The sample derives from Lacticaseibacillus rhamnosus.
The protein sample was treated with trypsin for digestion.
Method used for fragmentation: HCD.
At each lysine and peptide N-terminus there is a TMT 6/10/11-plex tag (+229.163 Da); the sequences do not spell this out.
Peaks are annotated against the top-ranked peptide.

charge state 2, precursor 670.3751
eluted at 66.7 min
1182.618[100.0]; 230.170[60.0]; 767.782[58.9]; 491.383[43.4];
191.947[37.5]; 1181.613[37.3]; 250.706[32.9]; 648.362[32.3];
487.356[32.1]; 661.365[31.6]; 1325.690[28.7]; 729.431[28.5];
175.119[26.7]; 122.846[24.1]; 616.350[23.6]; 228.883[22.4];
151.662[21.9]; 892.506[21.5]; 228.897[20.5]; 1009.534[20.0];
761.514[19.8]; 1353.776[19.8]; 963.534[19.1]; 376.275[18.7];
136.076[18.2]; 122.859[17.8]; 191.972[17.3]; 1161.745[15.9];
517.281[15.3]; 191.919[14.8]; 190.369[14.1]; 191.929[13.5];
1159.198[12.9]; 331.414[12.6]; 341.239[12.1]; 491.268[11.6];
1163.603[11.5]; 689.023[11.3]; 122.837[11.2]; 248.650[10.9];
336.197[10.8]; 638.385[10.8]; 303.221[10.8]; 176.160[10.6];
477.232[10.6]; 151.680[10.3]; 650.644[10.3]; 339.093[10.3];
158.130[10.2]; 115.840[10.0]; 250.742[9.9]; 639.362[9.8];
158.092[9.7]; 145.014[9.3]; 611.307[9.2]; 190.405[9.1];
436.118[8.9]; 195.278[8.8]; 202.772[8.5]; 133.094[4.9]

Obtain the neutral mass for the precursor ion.
Subtract 1.00728 from the m/z and multiply the result by 2: 1338.736 Da.

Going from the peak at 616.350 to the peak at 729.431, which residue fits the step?
The residue matching the gap of 113.081 is leucine or isoleucine (L/I), residue mass 113.084.

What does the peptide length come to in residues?
The peptide has 10 residues.

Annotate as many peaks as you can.
136.08: Y immonium
158.09: y1-NH3
175.12: y1
230.17: tag ion
303.22: a1
517.28: b3
611.31: y5
616.35: b4
661.37: prec-H2O(2+)
729.43: b5
892.51: b6
963.53: b7
1009.53: y9

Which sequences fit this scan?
{"TGEVLYATTR": 0.99}